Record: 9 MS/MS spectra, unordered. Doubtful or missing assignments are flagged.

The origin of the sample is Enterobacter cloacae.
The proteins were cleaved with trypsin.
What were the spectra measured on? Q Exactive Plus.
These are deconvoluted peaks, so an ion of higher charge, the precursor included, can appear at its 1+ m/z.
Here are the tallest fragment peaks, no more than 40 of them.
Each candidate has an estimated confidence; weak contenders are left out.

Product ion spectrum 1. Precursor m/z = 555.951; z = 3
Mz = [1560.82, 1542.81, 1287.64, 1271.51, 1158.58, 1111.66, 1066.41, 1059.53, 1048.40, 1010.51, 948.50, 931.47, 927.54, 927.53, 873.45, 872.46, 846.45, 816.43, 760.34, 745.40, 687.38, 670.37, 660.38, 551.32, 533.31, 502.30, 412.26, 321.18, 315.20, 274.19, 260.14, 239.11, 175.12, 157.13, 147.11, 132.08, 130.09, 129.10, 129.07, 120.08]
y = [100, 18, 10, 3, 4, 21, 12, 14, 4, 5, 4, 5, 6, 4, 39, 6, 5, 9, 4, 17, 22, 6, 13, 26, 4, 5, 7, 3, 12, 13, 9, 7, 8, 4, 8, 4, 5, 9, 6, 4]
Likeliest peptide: unassigned

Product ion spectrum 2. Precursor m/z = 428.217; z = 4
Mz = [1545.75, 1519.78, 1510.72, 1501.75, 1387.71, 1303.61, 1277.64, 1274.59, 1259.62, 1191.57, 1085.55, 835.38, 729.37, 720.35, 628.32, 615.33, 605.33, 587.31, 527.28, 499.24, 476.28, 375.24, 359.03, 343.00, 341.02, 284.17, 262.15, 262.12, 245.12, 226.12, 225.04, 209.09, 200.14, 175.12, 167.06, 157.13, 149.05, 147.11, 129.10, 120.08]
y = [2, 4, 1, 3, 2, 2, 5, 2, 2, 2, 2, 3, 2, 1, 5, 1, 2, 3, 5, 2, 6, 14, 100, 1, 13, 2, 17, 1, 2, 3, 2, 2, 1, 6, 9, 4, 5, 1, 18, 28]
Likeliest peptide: not identified

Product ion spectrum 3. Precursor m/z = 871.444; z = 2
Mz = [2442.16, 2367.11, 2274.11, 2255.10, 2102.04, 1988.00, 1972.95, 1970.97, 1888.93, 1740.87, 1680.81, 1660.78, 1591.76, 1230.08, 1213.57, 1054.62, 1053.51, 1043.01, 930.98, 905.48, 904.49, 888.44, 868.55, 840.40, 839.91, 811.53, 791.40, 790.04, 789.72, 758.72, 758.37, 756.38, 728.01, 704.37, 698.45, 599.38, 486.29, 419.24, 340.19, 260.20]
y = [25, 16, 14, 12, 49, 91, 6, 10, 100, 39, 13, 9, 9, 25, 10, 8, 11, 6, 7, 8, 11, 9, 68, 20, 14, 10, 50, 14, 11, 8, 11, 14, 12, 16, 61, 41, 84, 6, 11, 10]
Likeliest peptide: unknown

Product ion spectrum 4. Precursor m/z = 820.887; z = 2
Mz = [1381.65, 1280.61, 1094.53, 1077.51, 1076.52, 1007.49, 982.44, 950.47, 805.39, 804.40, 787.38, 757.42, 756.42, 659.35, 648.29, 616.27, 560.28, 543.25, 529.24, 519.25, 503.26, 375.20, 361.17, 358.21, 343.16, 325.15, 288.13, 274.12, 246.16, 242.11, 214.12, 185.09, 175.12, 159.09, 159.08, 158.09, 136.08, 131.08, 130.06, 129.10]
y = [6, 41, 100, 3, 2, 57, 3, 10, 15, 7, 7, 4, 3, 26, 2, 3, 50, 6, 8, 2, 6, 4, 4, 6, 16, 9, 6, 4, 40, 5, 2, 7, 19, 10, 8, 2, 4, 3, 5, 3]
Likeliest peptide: no reliable match

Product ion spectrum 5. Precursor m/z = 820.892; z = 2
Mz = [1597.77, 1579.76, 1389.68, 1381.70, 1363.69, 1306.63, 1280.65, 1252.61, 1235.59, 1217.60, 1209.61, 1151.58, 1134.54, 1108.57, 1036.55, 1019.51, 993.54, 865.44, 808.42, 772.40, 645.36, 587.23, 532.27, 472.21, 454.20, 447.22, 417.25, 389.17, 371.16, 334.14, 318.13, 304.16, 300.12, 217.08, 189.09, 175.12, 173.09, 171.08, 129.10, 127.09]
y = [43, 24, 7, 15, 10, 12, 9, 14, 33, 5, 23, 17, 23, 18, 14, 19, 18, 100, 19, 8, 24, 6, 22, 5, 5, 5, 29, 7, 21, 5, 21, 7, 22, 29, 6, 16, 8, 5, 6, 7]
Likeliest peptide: unidentified

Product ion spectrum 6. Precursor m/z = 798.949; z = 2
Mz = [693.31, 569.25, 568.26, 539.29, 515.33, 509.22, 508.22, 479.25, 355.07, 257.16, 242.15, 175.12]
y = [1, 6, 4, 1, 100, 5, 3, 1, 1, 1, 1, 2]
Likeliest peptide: no confident match

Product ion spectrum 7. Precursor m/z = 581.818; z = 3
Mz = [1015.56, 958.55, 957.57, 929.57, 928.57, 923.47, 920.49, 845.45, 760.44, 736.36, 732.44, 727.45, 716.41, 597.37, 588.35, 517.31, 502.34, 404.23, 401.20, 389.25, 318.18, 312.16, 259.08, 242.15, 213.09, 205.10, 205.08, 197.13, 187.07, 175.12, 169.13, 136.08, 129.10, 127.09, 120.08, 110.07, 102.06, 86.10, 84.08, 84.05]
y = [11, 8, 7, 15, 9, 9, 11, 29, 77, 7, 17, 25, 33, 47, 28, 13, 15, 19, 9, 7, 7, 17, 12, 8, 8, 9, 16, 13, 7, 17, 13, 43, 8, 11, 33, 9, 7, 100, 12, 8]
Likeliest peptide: not identified

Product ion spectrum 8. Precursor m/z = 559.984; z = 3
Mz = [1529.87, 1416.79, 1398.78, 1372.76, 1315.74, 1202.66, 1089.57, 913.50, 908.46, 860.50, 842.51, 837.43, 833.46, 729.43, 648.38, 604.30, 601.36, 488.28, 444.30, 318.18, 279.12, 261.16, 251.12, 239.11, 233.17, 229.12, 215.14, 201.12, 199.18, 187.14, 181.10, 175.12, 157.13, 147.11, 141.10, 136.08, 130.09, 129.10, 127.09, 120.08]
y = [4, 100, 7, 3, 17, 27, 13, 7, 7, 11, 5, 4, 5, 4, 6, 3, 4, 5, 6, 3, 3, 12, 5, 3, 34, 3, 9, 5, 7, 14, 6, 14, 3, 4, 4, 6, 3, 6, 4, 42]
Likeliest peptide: unknown

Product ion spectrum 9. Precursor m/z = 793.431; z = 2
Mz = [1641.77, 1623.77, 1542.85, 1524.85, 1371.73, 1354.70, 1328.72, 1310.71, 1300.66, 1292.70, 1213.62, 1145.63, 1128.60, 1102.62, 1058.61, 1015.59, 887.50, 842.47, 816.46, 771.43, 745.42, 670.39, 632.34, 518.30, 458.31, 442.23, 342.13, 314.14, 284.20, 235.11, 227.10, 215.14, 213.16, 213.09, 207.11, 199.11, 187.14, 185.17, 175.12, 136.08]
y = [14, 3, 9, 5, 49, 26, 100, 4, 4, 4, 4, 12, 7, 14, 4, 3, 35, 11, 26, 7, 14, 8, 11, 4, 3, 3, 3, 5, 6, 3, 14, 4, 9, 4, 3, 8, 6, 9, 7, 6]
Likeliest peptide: none found